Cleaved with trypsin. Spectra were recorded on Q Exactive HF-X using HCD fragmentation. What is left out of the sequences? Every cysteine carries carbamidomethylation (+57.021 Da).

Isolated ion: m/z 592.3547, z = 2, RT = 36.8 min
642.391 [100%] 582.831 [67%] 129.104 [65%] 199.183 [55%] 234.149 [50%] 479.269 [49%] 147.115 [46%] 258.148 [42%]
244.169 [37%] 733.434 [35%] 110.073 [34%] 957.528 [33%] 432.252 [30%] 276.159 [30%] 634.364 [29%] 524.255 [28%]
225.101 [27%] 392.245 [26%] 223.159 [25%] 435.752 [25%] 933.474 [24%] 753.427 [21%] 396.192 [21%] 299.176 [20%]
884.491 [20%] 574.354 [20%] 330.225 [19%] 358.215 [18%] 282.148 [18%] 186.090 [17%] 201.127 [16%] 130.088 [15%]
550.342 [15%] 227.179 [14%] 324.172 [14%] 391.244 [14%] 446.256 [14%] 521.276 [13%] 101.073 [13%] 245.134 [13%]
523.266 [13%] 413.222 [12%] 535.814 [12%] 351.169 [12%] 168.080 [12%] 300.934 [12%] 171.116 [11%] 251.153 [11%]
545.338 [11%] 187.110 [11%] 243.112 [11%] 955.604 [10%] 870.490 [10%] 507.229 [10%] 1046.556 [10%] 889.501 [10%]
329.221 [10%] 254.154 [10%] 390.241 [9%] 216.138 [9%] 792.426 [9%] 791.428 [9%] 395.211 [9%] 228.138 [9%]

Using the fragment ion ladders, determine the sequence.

Neutral mass 1182.695 Da (precursor m/z 592.3547, 2+).

From a start of water plus a proton (19.018), the y ions read from the C-terminal end:
y1 147.115: +128.097 = K
y2 244.169: +97.054 = P
y3 358.215: +114.046 = N
y4 521.276: +163.061 = Y
y5 634.364: +113.088 = L/I
y6 733.434: +99.070 = V
y7 870.490: +137.056 = H
y8 957.528: +87.038 = S
From the end of the y ladder to the whole peptide (MH+): 226.17 = a mass that would fit L/I + L/I

The b-ion series, read from the N-terminus, with a start of 1.007 (one proton):
b2 227.179: +226.172 = a mass that would fit L/I + L/I
b 550.342: +323.163 = unidentified residues

That gives [226.172 Da]SHVLYNPK; these steps do not settle the rest. L = Leu or Ile.

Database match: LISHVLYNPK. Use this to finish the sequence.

226.172 Da is LI, whose residues add up to 226.168.
The peptide's calculated mass is 1182.676 Da.

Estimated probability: 99%
Identified fragments:
ion	m/z
y1	147.115
y2	244.169
y3	358.215
y4	521.276
y5	634.364
y6	733.434
y7	870.490
y7(2+)	435.752
y8	957.528
y8(2+)	479.269
y9(2+)	535.814
b2	227.179
b5	550.342
y1-18	129.104
y1-17	130.088
a2	199.183
int. SHV	324.172
Imm-H	110.073
Apparently also in the isolation window: QGLNQPLGVEK/2 at m/z 591.84, with b2 186.090, y2 276.159, b3 299.176, b4 413.222, y4 432.252, y5 545.338, y6 642.391, y8 884.491